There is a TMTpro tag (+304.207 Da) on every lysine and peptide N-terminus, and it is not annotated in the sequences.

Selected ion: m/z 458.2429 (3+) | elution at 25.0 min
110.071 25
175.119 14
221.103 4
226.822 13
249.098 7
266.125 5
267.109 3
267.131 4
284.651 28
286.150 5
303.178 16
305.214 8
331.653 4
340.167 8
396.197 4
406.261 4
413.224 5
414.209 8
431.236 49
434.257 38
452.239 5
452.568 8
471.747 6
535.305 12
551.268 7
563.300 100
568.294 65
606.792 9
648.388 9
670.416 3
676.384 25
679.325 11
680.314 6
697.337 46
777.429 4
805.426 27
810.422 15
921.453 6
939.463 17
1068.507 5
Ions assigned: 175.119 = y1 +R; 303.178 = y2 +Q; 431.236 = y3 +Q; 568.294 = y4 +H; 284.651 = y4++; 697.337 = y5 +E; 810.422 = y6 +I; 939.463 = y7 +E; 434.257 = b1 +E; 563.300 = b2 +E; 676.384 = b3 +I; 805.426 = b4 +E; 471.747 = b5++ +H; 286.150 = y2-NH3; 413.224 = y3-H2O; 414.209 = y3-NH3; 551.268 = y4-NH3; 679.325 = y5-H2O; 680.314 = y5-NH3; 340.167 = y5-H2O++; 921.453 = y7-H2O; 406.261 = a1; 535.305 = a2; 648.388 = a3; 777.429 = a4; 452.239 = precursor-H2O+++; 452.568 = precursor-NH3+++; 249.098 = int(EH-H2O); 266.125 = int(HQ); 267.109 = int(EH); 110.071 = H immonium; 305.214 = tag ion
Best hit: EEIEHQQR
Estimated probability: 0.65
Could also be: EELEHQQR - 0.35
These differ only by I and L, which have the same mass.
Precursor neutral mass: 1371.707 Da

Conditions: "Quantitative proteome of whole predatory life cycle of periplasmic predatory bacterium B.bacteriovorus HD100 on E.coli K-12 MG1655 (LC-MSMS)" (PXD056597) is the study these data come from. Sample organism: Bdellovibrio bacteriovorus HD100. Enzymatic digestion was performed using trypsin. These spectra were measured on Orbitrap Fusion Lumos.